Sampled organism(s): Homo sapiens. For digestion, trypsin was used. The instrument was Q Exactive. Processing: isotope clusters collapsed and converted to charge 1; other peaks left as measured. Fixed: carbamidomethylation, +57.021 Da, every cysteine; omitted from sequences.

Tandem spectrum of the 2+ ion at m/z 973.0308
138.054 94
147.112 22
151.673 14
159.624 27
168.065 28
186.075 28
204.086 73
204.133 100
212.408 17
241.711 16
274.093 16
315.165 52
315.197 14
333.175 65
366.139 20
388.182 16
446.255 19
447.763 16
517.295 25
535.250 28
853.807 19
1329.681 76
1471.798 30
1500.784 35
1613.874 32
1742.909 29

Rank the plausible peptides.
* (pyro)-QLYFLQRPSNVVAIEGK	almost certain, 99%

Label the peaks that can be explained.
147.112 y1, 204.133 y2, 333.175 y3, 446.255 y4, 517.295 y5, 388.182 b3, 535.250 b4, 1329.681 b11, 315.165 y3-18

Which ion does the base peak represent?
The m/z 204.133 peak is y2, meaning the last 2 residues (GK), charge 1+.

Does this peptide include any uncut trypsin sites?
Count: 0.